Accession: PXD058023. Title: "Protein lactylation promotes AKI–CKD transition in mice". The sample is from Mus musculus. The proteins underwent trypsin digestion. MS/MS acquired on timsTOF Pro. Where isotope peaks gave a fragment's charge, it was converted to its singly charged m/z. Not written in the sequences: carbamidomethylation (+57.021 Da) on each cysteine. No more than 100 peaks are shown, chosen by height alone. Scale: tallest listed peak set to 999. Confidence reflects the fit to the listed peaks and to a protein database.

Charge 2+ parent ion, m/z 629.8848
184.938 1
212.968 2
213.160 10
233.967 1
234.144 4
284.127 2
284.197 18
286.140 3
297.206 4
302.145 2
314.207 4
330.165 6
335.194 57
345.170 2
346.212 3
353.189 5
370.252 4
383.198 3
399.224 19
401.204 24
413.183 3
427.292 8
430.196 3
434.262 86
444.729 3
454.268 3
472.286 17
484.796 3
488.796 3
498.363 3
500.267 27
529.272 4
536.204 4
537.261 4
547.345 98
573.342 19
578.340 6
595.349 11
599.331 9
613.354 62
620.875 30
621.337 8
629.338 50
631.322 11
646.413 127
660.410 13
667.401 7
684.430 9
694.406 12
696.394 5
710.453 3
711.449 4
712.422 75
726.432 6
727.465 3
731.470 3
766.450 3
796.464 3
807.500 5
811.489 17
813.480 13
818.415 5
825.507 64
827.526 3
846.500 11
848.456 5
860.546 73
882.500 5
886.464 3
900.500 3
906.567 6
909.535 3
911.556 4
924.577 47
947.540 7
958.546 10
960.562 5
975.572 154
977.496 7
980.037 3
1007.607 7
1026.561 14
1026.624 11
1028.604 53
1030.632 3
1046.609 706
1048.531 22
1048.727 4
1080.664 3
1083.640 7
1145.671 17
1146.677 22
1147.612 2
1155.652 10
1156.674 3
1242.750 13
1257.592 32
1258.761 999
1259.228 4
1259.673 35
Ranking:
#1 LVADK(+86.04)VIVTSK - 0.90
Molecular formula: C57H103N13O18
Monoisotopic mass: 1257.7544 Da
Precursor error: +0.5 ppm
Share of listed intensity explained: 85%
Cleavages seen: 9 of 10
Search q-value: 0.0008
Precursor neutral mass: 1257.755 Da
Termini: one end was not made by the enzyme
Stretches of unproven order: S10-K11
Identified fragments:
213.160: b2
234.144: y2
284.197: b3
286.140: internal VAD
314.207: internal K(+86.04)V
330.165: internal DK(+86.04)
335.194: y3
399.224: b4
401.204: internal ADK(+86.04)
427.292: internal K(+86.04)VI
434.262: y4
547.345: y5
573.342: y10++
595.349: b5-H2O
613.354: b5
620.875: p-H2O++
646.413: y6
684.430: a6
712.422: b6
807.500: b7-H2O
825.507: b7
860.546: y7
906.567: b8-H2O
924.577: b8
958.546: y8-NH3
975.572: y8
1007.607: b9-H2O
1028.604: y9-H2O
1046.609: y9
1145.671: y10
1146.677: y10 isotope
1258.761: p